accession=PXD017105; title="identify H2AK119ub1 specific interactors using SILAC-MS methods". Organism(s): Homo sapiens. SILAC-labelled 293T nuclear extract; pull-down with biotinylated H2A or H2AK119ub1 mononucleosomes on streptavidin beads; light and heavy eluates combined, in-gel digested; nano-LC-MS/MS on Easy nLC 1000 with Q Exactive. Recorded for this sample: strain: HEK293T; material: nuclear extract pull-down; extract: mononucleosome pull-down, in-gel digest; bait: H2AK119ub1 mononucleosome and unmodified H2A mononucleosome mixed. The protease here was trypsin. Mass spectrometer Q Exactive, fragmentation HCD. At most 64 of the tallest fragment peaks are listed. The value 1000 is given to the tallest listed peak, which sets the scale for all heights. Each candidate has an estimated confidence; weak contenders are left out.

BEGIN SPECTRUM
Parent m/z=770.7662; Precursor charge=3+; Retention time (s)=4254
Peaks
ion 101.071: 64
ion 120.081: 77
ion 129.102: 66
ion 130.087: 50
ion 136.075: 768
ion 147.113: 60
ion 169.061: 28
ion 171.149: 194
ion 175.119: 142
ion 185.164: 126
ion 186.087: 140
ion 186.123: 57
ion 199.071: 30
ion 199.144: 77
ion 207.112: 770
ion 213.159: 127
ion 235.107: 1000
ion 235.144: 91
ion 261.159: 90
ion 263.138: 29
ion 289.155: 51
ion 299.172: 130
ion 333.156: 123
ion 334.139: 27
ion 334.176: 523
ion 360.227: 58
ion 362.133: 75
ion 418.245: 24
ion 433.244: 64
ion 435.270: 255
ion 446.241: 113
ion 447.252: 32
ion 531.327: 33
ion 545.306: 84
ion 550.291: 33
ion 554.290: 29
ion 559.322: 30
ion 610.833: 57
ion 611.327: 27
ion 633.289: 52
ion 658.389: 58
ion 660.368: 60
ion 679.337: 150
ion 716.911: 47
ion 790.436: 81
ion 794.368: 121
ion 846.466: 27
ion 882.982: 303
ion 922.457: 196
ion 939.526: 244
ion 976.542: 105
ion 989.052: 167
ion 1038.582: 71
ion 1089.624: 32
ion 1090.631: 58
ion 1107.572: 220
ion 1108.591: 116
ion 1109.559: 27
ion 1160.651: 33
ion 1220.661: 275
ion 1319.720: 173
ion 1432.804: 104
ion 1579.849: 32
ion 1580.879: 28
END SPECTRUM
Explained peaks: 101.07 immonium Q, 120.08 immonium F, 136.08 immonium Y, 171.15 int VV-CO, 175.12 y1, 185.16 int VL-CO, 186.09 int GQ, 199.14 int VV, 207.11 a2, 213.16 int VL, 235.11 b2, 235.14 int YV-CO, 261.16 int FL, 263.14 int YV, 299.17 int LGQ, 333.16 int GQF, 334.18 b3, 360.23 int FLV, 418.25 y3-NH3, 433.24 b4, 435.27 y3, 446.24 int LGQF, 550.29 y4, 554.29 y8^2, 610.83 y9^2, 660.37 y10^2, 679.34 y5, 716.91 y11^2, 790.44 y12^2, 794.37 y6, 882.98 y14^2, 922.46 y7, 939.53 y15^2, 989.05 y16^2, 1038.58 y17^2, 1090.63 b10, 1107.57 y8, 1220.66 y9, 1319.72 y10, 1432.80 y11
Hits: {"AYVVLGQFLVLK[Carbamidomethyl]KDEDLFR": "fairly confident"}
Monoisotopic mass: 2309.2784 Da; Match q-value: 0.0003; Source protein: Barrier-to-autointegration factor (BANF1, O75531); Protein positions: 42-60; Residues whose order the peaks leave open: A1-Y2, G6-Q7, L17-F18